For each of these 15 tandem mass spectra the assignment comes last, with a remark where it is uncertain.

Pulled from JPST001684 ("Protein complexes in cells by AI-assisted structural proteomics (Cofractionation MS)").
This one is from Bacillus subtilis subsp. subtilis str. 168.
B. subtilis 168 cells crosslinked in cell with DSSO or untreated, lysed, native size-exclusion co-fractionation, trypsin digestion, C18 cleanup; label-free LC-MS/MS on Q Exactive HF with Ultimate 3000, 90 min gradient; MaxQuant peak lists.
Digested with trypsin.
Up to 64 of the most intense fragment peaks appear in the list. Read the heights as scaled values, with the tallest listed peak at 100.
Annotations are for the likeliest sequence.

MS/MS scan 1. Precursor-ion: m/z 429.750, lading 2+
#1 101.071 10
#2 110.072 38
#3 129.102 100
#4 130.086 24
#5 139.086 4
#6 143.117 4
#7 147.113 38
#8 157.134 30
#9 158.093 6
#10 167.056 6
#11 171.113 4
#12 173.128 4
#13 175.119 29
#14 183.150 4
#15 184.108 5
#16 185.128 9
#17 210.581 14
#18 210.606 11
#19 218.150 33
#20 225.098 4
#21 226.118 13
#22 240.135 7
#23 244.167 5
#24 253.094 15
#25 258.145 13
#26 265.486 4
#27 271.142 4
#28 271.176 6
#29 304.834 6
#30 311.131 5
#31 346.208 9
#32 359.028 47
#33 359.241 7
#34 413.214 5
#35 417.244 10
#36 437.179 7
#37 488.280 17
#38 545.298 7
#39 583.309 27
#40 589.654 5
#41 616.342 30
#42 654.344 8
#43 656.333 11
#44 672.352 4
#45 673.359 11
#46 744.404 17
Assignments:
147.113  y1 +K
346.208  y3 +AQ
417.244  y4 +A
545.298  y5 +Q
673.359  y6 +Q
744.404  y7 +A
185.128  b2 +LA
583.309  b6
129.102  y1-H2O
130.086  y1-NH3
258.145  y2-NH3
656.333  y6-NH3
157.134  a2
271.142  int QAA
101.071  immonium Q
Matches:
1. LAQQAAQK at M+1: 0.90
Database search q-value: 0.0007

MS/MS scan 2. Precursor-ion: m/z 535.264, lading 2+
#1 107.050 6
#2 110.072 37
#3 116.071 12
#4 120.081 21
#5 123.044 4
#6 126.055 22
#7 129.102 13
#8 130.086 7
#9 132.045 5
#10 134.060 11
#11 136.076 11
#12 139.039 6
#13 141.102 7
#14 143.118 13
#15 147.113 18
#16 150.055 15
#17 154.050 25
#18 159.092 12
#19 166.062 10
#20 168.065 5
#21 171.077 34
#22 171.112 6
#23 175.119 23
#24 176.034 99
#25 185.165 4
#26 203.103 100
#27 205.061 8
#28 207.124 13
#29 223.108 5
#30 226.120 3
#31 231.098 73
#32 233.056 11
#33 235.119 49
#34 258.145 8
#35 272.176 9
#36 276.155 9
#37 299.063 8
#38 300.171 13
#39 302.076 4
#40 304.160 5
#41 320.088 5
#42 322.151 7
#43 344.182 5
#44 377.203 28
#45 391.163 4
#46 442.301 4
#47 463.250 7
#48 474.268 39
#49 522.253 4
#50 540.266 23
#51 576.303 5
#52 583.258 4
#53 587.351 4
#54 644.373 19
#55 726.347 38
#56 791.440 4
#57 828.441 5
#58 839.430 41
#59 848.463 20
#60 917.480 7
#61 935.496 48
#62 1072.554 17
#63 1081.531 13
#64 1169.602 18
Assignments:
147.113  y1 +K
276.155  y2 +E
377.203  y3 +T
540.266  y4 +Y
726.347  y5 +W
839.430  y6 +L
231.098  b2 +SE(+14.02)
344.182  b3 +L
129.102  y1-H2O
130.086  y1-NH3
258.145  y2-H2O
522.253  y4-H2O
203.103  a2
136.076  immonium Y
159.092  immonium W
Matches:
1. SE(+14.02)LWYTEK: 0.90
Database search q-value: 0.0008

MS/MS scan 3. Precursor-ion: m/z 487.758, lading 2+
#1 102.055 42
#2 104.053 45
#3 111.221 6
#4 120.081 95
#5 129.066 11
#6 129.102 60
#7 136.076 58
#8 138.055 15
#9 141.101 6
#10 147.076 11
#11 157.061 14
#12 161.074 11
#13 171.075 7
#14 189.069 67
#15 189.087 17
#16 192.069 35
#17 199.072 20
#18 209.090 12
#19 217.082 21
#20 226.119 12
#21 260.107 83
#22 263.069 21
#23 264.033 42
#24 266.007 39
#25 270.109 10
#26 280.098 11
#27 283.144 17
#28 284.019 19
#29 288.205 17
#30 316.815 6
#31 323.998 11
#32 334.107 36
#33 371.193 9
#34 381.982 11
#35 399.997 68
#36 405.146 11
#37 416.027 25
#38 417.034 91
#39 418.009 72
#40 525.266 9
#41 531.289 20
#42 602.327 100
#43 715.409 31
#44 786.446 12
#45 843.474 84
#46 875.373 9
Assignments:
531.289  y4
602.327  y5 +A
715.409  y6 +L
786.446  y7 +A
843.474  y8 +G
189.069  b2 +MG
260.107  b3 +A
161.074  a2
104.053  immonium M
Matches:
1. MGALANE(+14.02)VR: 0.50
2. MGALANEVR(+14.02): 0.40

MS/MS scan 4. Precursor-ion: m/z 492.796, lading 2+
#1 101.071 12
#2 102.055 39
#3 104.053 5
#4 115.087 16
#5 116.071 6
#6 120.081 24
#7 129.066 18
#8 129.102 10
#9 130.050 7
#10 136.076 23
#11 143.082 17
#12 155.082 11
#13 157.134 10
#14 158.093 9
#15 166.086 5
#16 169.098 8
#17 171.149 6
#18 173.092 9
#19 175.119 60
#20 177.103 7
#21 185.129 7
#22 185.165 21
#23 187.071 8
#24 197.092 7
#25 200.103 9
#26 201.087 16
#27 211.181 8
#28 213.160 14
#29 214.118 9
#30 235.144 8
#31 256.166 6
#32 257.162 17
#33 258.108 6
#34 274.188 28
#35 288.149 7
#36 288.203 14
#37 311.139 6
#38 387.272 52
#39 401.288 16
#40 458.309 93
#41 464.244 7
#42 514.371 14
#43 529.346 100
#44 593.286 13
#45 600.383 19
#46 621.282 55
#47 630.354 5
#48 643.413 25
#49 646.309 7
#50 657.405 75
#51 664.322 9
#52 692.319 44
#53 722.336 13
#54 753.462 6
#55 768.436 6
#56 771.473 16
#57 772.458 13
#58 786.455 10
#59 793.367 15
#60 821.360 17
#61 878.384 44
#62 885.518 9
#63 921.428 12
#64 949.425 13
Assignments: none
Matches: none found

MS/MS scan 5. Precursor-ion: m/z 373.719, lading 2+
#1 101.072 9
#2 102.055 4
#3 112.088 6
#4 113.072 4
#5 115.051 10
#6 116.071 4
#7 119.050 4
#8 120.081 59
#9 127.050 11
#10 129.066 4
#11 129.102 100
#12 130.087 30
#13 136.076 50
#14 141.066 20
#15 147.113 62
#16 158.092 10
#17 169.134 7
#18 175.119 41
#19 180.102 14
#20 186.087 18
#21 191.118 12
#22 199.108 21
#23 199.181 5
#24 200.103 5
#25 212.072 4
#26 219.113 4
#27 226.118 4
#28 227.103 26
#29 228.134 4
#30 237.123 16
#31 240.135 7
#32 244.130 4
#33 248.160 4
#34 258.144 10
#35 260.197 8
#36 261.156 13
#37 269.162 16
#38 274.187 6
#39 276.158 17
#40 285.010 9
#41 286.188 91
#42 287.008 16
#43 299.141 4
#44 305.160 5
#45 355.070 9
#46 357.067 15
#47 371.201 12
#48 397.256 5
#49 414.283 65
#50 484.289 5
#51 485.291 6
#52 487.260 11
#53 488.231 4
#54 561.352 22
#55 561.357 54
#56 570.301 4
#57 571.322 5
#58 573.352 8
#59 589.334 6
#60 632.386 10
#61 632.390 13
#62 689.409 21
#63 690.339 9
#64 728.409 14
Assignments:
286.188  y2 +PR(+14.02)
414.283  y3 +K
561.352  y4 +F
632.386  y5 +A
689.409  y6 +G
115.051  b2 +GG
186.087  b3 +A
269.162  y2-NH3
397.256  y3-NH3
158.092  a3
120.081  immonium F
Matches:
1. GGAFKPR(+14.02): 0.50
2. something else: 0.50

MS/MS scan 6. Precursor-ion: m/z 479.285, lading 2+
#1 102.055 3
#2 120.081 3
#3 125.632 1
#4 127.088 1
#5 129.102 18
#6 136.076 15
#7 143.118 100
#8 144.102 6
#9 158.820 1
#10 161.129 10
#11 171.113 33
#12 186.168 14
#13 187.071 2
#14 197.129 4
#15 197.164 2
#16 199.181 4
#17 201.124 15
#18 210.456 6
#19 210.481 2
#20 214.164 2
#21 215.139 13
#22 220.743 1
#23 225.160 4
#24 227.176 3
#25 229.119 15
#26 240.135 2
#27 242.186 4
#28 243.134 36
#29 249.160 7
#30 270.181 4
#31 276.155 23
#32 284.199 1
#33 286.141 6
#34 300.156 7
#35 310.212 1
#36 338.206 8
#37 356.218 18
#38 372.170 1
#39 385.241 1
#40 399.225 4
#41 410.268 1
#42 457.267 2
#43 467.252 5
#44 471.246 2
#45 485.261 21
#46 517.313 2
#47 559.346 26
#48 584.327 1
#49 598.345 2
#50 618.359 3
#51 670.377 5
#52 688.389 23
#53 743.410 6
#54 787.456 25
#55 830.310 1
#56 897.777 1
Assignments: none
Matches: not identified

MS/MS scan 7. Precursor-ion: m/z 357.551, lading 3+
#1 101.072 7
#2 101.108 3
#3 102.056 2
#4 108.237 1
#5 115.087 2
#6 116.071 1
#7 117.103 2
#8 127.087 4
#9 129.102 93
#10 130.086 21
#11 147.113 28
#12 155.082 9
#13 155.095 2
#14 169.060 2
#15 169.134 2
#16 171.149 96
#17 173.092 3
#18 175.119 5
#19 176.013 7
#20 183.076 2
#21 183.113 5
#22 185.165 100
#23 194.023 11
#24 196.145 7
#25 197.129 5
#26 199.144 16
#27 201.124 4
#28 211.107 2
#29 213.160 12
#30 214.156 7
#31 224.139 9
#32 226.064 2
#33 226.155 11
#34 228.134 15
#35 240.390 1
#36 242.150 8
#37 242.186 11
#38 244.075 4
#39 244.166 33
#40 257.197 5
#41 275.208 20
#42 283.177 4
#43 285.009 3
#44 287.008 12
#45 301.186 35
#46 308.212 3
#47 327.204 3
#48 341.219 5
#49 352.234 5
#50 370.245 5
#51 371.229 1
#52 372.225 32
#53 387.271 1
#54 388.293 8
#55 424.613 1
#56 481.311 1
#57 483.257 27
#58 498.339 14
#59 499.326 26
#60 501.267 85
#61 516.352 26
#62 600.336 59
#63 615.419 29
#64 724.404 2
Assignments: none
Matches: no reliable match

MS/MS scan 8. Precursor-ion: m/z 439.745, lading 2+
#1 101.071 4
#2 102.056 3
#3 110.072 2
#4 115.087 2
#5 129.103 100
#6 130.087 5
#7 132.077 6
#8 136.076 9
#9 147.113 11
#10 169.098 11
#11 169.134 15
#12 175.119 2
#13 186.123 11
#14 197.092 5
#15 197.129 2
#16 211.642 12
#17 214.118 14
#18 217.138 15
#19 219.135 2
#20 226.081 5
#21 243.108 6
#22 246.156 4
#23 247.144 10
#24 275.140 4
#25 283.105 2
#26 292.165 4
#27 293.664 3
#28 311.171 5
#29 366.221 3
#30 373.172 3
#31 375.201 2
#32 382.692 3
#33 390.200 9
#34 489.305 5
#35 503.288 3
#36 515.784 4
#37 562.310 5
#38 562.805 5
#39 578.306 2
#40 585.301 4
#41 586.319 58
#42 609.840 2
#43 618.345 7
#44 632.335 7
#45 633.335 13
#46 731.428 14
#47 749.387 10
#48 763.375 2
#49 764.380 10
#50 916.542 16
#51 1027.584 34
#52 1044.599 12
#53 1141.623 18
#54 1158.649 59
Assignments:
147.113  y1 +K
390.200  y3 +NE
586.319  y5 +PV
293.664  y5²⁺
749.387  y6 +Y
375.201  y6²⁺
292.165  b2 +KY
129.103  y1-H2O
130.087  y1-NH3
373.172  y3-NH3
275.140  b2-NH3
585.301  b5-NH3
311.171  int PVN
102.056  immonium E
136.076  immonium Y
Matches:
1. KYPVNEK at M+1: 0.90
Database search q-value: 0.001

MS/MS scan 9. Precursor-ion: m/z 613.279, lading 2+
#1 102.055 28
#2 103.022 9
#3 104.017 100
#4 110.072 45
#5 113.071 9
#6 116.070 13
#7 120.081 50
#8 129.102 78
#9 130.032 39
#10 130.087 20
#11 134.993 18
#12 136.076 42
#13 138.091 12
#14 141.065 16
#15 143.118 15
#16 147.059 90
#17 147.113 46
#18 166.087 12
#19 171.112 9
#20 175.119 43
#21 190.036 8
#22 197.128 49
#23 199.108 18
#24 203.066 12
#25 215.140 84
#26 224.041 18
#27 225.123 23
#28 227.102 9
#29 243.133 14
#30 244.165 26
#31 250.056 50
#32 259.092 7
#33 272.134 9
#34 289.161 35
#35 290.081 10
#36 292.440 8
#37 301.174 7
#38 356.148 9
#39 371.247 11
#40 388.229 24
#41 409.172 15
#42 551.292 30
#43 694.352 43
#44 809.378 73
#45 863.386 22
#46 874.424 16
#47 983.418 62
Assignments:
175.119  y1 +R
289.161  y2 +N
388.229  y3 +V
551.292  y4 +Y
694.352  y5 +E[+14.0157]
809.378  y6 +D
983.418  y7 +C[+71.0371]
243.133  b2 +EL
272.134  y2-NH3
225.123  b2-H2O
102.055  a1
215.140  a2
136.076  immonium Y
Matches:
1. ELC[+71.0371]DE[+14.0157]YVNR: 0.40
2. something else: 0.60

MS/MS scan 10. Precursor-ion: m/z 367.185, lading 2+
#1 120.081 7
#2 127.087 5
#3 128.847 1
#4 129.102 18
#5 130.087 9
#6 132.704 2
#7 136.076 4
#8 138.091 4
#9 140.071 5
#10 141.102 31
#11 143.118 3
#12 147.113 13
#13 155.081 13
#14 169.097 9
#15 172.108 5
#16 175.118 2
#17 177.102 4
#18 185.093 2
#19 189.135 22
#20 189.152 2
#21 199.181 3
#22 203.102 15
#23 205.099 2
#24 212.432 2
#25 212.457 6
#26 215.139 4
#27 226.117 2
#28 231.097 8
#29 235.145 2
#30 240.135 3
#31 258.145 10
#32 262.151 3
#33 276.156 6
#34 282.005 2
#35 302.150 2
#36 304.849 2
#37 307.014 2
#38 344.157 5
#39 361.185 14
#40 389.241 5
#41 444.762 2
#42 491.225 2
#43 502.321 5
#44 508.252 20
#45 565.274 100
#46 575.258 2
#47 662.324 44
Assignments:
189.135  y1 +R(+14.02)
361.185  y3 +GD
508.252  y4 +F
565.274  y5 +G
662.324  y6 +P
169.097  b2 +AP
226.117  b3 +G
172.108  y1-NH3
344.157  y3-NH3
491.225  y4-NH3
141.102  a2
127.087  int PG-CO
155.081  int PG
177.102  int GF-CO
205.099  int GF
302.150  int PGF
120.081  immonium F
Matches:
1. APGFGDR(+14.02): 0.75
2. APGFGD(+14.02)R: 0.15

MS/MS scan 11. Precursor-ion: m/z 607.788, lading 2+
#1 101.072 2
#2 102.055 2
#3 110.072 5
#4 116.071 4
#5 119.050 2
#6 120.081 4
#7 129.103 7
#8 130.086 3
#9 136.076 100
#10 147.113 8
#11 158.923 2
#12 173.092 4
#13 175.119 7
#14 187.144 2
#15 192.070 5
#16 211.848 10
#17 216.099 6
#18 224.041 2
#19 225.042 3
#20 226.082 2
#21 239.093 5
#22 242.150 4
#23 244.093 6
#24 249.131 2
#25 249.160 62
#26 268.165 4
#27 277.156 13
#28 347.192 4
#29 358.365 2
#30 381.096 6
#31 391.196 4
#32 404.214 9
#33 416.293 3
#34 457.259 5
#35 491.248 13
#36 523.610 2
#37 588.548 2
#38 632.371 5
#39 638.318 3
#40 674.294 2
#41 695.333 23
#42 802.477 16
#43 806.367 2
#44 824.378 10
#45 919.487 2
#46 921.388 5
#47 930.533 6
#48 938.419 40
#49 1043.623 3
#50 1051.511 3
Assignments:
147.113  y1 +K
347.192  y3 +GE(+14.02)
404.214  y4 +G
491.248  y5 +S
638.318  y6 +F
695.333  y7 +G
824.378  y8 +E
938.419  y9 +N
1051.511  y10 +L
277.156  b2 +YL
391.196  b3 +N
129.103  y1-H2O
130.086  y1-NH3
806.367  y8-H2O
921.388  y9-NH3
249.160  a2
216.099  int NE-CO
226.082  int NE-H2O
244.093  int NE
102.055  immonium E
120.081  immonium F
136.076  immonium Y
Matches:
1. YLNEGFSGGE(+14.02)K: 0.90
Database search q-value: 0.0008

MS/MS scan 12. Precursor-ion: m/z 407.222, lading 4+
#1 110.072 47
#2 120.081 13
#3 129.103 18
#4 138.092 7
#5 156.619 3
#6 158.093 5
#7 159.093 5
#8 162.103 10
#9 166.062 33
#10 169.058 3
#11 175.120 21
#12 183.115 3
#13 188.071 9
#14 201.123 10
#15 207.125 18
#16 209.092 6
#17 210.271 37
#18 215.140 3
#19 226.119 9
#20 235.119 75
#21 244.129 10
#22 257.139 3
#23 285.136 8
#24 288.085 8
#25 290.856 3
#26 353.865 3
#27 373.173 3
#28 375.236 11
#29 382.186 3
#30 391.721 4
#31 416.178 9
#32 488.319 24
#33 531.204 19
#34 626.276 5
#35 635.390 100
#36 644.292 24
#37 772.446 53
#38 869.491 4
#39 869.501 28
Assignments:
175.120  y1 +R
375.236  y3 +TV
488.319  y4 +I
635.390  y5 +F
772.446  y6 +H
869.501  y7 +P
244.129  b2 +DK
416.178  b4 +N(+0.98)G
531.204  b5 +D
644.292  b6 +L
158.093  y1-NH3
226.119  b2-H2O
626.276  b6-H2O
183.115  int TV-H2O
201.123  int TV
207.125  int PH-CO
215.140  int IT
235.119  int PH
257.139  int HF-CO
285.136  int HF
288.085  int N(+0.98)GD
382.186  int PHF
110.072  immonium H
120.081  immonium F
Matches:
1. DKN(+0.98)GDLLPHFITVR: 0.95
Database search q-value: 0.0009

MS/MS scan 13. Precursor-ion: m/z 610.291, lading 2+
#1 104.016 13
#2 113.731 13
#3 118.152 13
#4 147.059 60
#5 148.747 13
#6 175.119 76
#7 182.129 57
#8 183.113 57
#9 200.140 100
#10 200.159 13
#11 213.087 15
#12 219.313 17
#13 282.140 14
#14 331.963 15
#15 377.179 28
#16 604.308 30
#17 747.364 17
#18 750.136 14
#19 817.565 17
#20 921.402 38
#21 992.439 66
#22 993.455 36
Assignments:
175.119  y1 +R
377.179  y3 +SD
604.308  y5 +NI
747.364  y6 +E[+14.0157]
921.402  y7 +C[+71.0371]
992.439  y8 +A
200.140  a2
Matches:
1. QVAC[+71.0371]E[+14.0157]NISDR: 0.40
2. something else: 0.60

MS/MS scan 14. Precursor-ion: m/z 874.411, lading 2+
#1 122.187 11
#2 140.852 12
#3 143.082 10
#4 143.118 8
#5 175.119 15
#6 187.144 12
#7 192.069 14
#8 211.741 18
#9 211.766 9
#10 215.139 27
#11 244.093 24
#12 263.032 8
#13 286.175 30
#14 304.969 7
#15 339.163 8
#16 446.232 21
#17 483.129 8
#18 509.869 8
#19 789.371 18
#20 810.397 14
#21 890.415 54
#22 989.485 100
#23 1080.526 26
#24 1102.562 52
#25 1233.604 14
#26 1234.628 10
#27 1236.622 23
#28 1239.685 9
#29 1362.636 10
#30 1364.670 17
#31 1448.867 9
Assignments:
175.119  y1 +R
446.232  y3 +QE(+14.02)
789.371  y6 +LDD
890.415  y7 +T
989.485  y8 +V
1102.562  y9 +I
1233.604  y10 +M
1362.636  y11 +E
143.082  b2 +AA
187.144  int TL-CO
215.139  int TL
244.093  int EN
Matches:
1. AAENEMIVTLDDQE(+14.02)R: 0.85
2. something else: 0.15
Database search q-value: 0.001

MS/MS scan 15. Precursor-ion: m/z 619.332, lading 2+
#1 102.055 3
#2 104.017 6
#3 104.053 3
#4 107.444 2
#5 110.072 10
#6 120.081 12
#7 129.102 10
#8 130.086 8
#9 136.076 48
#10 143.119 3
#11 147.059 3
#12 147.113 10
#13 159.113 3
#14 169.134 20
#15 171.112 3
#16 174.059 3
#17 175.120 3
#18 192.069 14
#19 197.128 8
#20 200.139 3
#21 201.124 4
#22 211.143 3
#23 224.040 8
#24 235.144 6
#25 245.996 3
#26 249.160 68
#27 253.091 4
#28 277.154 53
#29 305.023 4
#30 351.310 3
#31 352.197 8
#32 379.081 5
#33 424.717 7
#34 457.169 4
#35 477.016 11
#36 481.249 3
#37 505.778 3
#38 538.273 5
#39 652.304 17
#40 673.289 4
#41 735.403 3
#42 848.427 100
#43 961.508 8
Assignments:
175.120  y1 +R
481.249  y3 +E(+14.02)Y
652.304  y5 +NG
848.427  y7 +PV
424.717  y7²⁺
961.508  y8 +I
277.154  b2 +YL
249.160  a2
169.134  int PV-CO
197.128  int PV
211.143  int IP
136.076  immonium Y
Matches:
1. YLIPVNGE(+14.02)YR: 0.70
2. YLIPVNGEYR(+14.02): 0.15
3. something else: 0.15